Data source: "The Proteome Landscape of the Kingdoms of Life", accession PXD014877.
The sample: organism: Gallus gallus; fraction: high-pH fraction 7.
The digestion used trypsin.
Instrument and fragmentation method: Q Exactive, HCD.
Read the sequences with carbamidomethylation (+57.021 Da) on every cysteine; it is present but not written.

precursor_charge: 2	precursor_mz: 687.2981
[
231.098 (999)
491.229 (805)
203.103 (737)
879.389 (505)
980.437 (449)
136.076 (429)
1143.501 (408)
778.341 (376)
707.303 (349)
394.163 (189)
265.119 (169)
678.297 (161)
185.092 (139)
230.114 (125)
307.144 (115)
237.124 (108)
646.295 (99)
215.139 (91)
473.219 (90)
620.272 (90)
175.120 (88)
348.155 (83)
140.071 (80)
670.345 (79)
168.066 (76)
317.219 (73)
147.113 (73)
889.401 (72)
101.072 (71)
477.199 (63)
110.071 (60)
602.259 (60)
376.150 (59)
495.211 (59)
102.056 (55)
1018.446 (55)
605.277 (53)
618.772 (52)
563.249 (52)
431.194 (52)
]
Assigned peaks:
231.098,b2
491.229,y4
203.103,a2
879.389,y8
136.076,Imm-Y
1143.501,y10
778.341,y7
707.303,y6
394.163,b3
265.119,YT internal
678.297,p-H2O^2
185.092,PS internal
307.144,y2
237.124,YT-CO internal
473.219,y4-H2O
620.272,y5
147.113,y1
477.199,b4-H2O
602.259,y5-H2O
376.150,b3-H2O
495.211,b4
102.056,Imm-E
563.249,y10-H2O^2
431.194,y8-H2O^2
Peptide: TEYTTASEPSCK
ID confidence: high
Mods: only the fixed ones
Backbone bonds with an ion: 9 of 11
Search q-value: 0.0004
Protein: Deoxynucleoside triphosphate triphosphohydrolase SAMHD1 (SAMHD1, Q5ZJL9)
Taxon: Gallus gallus
Residues whose order the peaks leave open: T1-E2, P9-S10